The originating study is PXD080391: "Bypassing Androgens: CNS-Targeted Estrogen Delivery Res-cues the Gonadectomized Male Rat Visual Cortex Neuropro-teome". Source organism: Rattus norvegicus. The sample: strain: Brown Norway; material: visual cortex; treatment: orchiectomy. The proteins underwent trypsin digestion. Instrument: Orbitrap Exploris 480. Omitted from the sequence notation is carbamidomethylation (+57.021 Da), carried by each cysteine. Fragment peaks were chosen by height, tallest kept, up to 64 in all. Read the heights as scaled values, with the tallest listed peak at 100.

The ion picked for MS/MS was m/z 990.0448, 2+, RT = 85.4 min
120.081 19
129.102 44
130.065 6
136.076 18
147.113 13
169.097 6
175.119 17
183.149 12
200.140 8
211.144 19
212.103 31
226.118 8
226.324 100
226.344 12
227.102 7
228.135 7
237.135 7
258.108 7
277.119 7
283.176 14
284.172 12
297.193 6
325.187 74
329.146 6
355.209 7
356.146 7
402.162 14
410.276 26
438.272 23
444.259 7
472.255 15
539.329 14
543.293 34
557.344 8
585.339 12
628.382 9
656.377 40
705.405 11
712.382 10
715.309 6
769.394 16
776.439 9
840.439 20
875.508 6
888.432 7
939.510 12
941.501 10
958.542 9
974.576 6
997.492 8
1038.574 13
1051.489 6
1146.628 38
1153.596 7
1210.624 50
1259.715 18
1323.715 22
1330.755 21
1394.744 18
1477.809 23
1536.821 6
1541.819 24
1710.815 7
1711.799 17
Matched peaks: 120.081 (imm F), 129.102 (y1-H2O+), 147.113 (y1+), 183.149 (a2+), 200.140 (int. NI-CO), 211.144 (b2+), 212.103 (int. PN), 226.118 (int. AGP), 228.135 (int. NI), 284.172 (y2+), 297.193 (a3+), 325.187 (b3+), 355.209 (y3+), 410.276 (a4+), 438.272 (b4+), 472.255 (int. PNIF), 543.293 (int. PNIFA), 557.344 (a5+), 585.339 (b5+), 628.382 (a6+), 656.377 (b6+), 705.405 (y7-CH4SO+), 712.382 (y6+), 769.394 (y7+), 776.439 (y8-CH4SO+), 840.439 (y8+), 875.508 (y9-CH4SO+), 939.510 (y9+), 941.501 (b9+), 974.576 (y10-CH4SO+), 1038.574 (y10+), 1146.628 (y12-CH4SO+), 1153.596 (y11+), 1210.624 (y12+), 1259.715 (y13-CH4SO+), 1323.715 (y13+), 1330.755 (y14-CH4SO+), 1394.744 (y14+), 1477.809 (y15-CH4SO+), 1541.819 (y15+)
Potential peptides:
  IPNIFAIGDVVAGPM[+15.9949]LAHK (high, 99%)
Modifications: oxidation on M15 | Intensity explained: 71% | Cleavages seen: 15 of 18 | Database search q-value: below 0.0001 | Taxon: Rattus norvegicus | Observed mass: 1978.075 Da | Order taken from the database: I1-P2, P14-L16